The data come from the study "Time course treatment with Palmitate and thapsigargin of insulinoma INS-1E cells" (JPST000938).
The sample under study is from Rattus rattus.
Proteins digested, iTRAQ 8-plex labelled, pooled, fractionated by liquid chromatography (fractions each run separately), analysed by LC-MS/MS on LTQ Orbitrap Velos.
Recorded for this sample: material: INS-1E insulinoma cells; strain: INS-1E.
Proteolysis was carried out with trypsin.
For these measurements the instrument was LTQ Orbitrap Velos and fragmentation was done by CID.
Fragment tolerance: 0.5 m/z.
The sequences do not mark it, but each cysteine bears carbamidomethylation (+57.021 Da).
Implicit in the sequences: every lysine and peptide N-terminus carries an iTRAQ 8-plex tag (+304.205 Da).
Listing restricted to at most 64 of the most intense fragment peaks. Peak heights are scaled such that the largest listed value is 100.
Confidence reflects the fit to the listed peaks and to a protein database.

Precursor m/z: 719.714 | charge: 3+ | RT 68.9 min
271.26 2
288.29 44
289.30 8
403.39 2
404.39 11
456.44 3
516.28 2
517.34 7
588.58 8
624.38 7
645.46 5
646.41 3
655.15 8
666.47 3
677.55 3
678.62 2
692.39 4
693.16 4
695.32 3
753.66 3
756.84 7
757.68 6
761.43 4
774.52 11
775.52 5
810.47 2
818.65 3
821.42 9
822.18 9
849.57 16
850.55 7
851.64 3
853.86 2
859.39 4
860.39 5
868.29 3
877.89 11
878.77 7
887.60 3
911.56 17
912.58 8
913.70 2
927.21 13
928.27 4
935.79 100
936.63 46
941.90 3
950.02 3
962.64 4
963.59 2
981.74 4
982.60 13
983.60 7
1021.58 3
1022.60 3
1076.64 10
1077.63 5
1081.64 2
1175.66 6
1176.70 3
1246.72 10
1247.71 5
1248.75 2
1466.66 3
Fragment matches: 288.29 -> y2+ +LR; 403.39 -> y3+ +D; 645.46 -> y5+ +EI; 774.52 -> y6+ +E; 911.56 -> y7+ +H; 456.44 -> y7++; 982.60 -> y8+ +A; 1081.64 -> y9+ +V; 655.15 -> y11++ +LN; 404.39 -> b1+ +V; 517.34 -> b2+ +L; 677.55 -> b3+ +C; 849.57 -> b5+ +GD; 962.64 -> b6+ +L; 1076.64 -> b7+ +N; 1175.66 -> b8+ +V; 588.58 -> b8++; 1246.72 -> b9+ +A; 692.39 -> b10++ +H; 935.79 -> b14++; 271.26 -> y2-NH3+; 877.89 -> y15++ or b13++; 775.52 -> y6+ isotope; 850.55 -> b5+ isotope; 912.58 -> y7+ isotope; 963.59 -> b6+ isotope; 983.60 -> y8+ isotope; 1077.63 -> b7+ isotope; 1176.70 -> b8+ isotope; 1247.71 -> b9+ isotope
Proposed peptides:
1) VLCGDLNVAHEEIDLR 99%
Modifications: only the fixed ones; Elemental formula: C85[13C]7H153N26[15N]O30S; Intensity explained: 64%; Cleavages seen: 12 of 15; Protein match: DNA repair nuclease/redox regulator APEX1 (Apex1, P43138); Measured neutral mass: 2156.120 Da; Peptide ends: one end was not made by the enzyme; Order taken from the database: G4-D5, E12-I13, L15-R16